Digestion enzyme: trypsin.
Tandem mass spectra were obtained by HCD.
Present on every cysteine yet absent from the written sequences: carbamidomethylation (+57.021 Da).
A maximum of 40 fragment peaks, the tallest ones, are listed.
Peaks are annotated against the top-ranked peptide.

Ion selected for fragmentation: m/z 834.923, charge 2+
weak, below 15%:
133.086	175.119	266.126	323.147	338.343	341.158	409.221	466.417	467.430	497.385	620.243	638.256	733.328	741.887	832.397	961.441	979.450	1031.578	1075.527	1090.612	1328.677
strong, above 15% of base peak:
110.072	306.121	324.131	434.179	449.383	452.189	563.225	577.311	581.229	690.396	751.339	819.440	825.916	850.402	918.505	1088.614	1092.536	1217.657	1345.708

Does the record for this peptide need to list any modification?
No, none.

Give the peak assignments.
- 175.119: y1
- 409.221: y3
- 577.311: y5
- 690.396: y6
- 819.440: y7
- 918.505: y8
- 1088.614: y10
- 1217.657: y11
- 1345.708: y12
- 741.887: y13^2
- 324.131: b3
- 452.189: b4
- 581.229: b5
- 638.256: b6
- 751.339: b7
- 850.402: b8
- 979.450: b9
- 1092.536: b10
- 1328.677: y12-NH3
- 306.121: b3-H2O
- 434.179: b4-H2O
- 563.225: b5-H2O
- 620.243: b6-H2O
- 733.328: b7-H2O
- 832.397: b8-H2O
- 961.441: b9-H2O
- 825.916: p-H2O^2
- 266.126: internal HQ
- 323.147: internal GHQ
- 110.072: immonium H

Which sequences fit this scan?
EGHQEGLVELPASFR (confident, 99%)

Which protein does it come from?
Epithelial sodium channel subunit delta (SCNN1D, P51172), residues 207 to 221.

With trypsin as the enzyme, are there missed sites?
No.